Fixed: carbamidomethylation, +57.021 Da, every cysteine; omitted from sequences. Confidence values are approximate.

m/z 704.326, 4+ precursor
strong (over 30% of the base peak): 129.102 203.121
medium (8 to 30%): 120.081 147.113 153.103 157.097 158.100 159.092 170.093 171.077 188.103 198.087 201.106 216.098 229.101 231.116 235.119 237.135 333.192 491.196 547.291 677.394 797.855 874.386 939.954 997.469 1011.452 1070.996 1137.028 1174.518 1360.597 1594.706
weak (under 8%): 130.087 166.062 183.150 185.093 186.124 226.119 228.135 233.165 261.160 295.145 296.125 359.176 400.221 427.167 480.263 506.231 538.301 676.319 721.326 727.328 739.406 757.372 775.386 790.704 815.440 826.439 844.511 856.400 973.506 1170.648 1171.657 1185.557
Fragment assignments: 147.113 y1, 333.192 y2, 480.263 y3, 727.328 y5, 874.386 y6, 1011.452 y7, 506.231 y7^2, 1174.518 y8, 1360.597 y9, 1594.706 y11, 797.855 y11^2, 939.954 y14^2, 997.469 y15^2, 1070.996 y16^2, 231.116 b2, 359.176 b3, 129.102 y1-H2O, 130.087 y1-NH3, 203.121 a2, 157.097 int SP-CO, 185.093 int SP, 186.124 int GK, 188.103 int QS-CO, 198.087 int QS-H2O, 201.106 int PM-CO, 216.098 int QS, 228.135 int VQ, 229.101 int PM, 235.119 int PH, 400.221 int DGKV, 491.196 int PMFD, 676.319 int PMFDGK, 721.326 int PHWYH, 120.081 Imm-F, 159.092 Imm-W
Proposed sequence: MVQSPMFDGKVPHWYHFSCFWK
Posterior probability: 99%
Competing matches: -
Modified residues: only the fixed ones
Formula: C134H180N32O30S3
Calculated mass: 2813.2705 Da
Share of listed intensity explained: 69%
Taxon: Homo sapiens
Measured neutral mass: 2813.275 Da

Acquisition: Organism of origin: Homo sapiens. Fragmentation by HCD.